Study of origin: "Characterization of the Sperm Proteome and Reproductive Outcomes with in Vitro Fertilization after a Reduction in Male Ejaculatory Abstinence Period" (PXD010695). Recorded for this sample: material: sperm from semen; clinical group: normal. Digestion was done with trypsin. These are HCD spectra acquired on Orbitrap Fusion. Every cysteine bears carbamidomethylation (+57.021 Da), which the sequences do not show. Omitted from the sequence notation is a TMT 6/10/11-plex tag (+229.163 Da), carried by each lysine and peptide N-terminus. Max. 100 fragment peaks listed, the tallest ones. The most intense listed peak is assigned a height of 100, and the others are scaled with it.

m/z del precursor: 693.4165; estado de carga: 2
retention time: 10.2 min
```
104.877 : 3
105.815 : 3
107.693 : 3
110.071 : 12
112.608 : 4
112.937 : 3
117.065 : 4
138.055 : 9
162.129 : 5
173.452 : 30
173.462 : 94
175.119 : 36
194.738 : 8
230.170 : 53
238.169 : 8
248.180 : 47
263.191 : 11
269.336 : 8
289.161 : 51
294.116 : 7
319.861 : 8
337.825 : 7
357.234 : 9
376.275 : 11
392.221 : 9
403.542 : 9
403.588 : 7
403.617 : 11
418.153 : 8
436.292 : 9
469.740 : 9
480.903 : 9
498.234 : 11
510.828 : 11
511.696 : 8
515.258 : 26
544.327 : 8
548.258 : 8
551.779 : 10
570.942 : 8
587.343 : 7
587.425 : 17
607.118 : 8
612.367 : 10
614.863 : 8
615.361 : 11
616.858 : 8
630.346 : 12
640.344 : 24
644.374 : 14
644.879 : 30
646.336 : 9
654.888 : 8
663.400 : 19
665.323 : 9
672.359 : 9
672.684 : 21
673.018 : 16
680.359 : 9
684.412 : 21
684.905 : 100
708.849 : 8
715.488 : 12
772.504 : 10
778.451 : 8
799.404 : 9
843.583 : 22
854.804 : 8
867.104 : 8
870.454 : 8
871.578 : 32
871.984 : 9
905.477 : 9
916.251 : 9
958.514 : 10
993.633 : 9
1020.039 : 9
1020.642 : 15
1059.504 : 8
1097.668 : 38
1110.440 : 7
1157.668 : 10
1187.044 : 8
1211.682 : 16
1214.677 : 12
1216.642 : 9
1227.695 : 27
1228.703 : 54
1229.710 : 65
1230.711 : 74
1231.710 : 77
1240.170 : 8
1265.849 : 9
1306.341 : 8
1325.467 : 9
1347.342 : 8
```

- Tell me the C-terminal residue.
  That is arginine (R).

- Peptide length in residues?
  Residue count: 8.

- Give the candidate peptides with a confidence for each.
  KQGVPENR
Conf.: very likely

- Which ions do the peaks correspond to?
  175.119 y1; 230.170 whole tag; 289.161 y2; 436.292 b4^2; 498.234 y4-NH3; 515.258 y4; 587.425 b1; 684.412 precursor-H2O^2; 684.905 precursor-NH3^2; 715.488 b2; 772.504 b3; 799.404 y7; 843.583 a4; 871.578 b4; 1097.668 b6